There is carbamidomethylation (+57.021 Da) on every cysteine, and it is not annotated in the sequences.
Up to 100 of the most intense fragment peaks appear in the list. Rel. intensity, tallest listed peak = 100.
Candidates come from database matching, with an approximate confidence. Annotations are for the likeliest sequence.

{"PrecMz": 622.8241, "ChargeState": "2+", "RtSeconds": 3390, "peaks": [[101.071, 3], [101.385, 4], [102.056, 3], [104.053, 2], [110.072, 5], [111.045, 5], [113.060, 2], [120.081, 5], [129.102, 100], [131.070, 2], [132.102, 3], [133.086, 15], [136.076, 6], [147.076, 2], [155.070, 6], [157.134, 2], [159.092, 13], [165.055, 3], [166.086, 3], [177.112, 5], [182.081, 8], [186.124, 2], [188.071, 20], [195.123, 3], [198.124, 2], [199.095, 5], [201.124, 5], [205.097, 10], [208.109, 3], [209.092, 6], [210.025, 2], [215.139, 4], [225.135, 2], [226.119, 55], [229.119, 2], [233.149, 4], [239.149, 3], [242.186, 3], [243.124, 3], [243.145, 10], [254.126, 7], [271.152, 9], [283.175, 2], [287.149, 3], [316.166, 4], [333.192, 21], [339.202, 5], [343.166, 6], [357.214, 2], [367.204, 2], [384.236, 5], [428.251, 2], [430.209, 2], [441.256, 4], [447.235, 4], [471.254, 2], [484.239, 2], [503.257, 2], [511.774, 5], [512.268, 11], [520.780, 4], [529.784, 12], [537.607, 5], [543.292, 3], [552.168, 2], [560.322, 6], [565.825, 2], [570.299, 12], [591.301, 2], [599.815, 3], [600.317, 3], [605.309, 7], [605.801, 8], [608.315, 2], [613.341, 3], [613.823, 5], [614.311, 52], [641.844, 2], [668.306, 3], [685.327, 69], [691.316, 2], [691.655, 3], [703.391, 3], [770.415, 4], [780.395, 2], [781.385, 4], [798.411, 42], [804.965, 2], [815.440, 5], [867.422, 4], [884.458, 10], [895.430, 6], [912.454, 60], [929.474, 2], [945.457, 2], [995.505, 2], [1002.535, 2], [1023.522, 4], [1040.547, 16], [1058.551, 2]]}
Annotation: y1 at 205.097 | y2 at 333.192 | y3 at 447.235 | y4 at 560.322 | b2 at 271.152 | b3 at 384.236 | b4 at 441.256 | b5 at 570.299 | b6 at 685.327 | b6^2+ at 343.166 | b7 at 798.411 | b8 at 912.454 | b9 at 1040.547 | b9^2+ at 520.780 | y2-17 at 316.166 | y3-17 at 430.209 | y4-17 at 543.292 | b2-17 at 254.126 | b6-17 at 668.306 | b7-18 at 780.395 | b7-17 at 781.385 | b8-17 at 895.430 | b9-17 at 1023.522 | b9-18^2+ at 511.774 | b9-17^2+ at 512.268 | a7 at 770.415 | a8 at 884.458 | precursor-18^2+ at 613.823 | precursor-17^2+ at 614.311 | internal DL-28 at 201.124 | internal DL at 229.119 | internal NK at 243.145 | internal DLNK at 471.254 | immonium E at 102.056 | immonium W at 159.092
Likeliest peptide: NRLGEDLNKW (confidence 99%)
Theoretical neutral mass: 1243.6309 Da; Error: +2.2 ppm; Matched intensity: 51%; Source protein: Cytoplasmic dynein 1 heavy chain 1 (DYNC1H1, Q14204); Precursor neutral mass: 1243.634 Da; Order not shown by the fragments: N1-R2

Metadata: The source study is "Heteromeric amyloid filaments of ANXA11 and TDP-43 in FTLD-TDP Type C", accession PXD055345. Organism of origin: Homo sapiens. Sarkosyl-insoluble filaments were extracted from cortex of individuals with FTLD-TDP Type C and analysed by chymotryptic peptide mass spectrometry. The aim was to identify the proteins that make up the filaments, including ANXA11 together with TDP-43. Runs are STAGE-tip peptide fractions from two individuals. Experimental condition: material: prefrontal cortex, sarkosyl-insoluble filament extract; clinical group: FTLD-TDP type C; extract: sarkosyl-insoluble, chymotrypsin digest; fraction: 2. Digested with chymotrypsin. Spectra were acquired by HCD fragmentation; the instrument was Q Exactive Plus.